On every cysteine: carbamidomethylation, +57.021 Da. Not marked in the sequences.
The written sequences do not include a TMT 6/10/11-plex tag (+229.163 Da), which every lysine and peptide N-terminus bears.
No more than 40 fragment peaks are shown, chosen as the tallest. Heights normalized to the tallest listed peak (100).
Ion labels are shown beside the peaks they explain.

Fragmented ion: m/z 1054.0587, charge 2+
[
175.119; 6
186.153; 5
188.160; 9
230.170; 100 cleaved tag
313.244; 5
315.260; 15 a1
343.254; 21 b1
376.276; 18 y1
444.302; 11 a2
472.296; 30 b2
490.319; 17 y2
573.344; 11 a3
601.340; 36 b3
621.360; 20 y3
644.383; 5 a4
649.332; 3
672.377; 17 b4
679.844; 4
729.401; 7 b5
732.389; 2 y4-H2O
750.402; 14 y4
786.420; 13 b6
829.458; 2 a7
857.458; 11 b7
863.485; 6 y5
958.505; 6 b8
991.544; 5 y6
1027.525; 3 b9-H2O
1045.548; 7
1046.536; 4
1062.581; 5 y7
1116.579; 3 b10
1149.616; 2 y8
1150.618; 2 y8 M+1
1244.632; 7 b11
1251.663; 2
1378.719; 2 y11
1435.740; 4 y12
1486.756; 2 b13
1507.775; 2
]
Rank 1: LEEAGGATSAQIEMNK
Confidence: 99%
Alternatives: none close
Mods: only the fixed ones
Chemical formula: C83[13C]8H153N21[15N]2O31S
Theoretical neutral mass: 2106.1033 Da
Precursor error: -0.2 ppm
Share of listed intensity explained: 89%

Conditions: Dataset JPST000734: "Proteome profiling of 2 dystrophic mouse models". This one is from Mus musculus. Experimental condition: strain: C57BL/6 background; material: tibialis anterior muscle; health: mixed: healthy and Duchenne muscular dystrophy models; multiplexed genotypes: wild type, mdx, mdx52 (3 mice each); fraction: IEF fraction 09. Proteolysis was carried out with trypsin. Acquisition details: instrument Q Exactive, fragmentation HCD.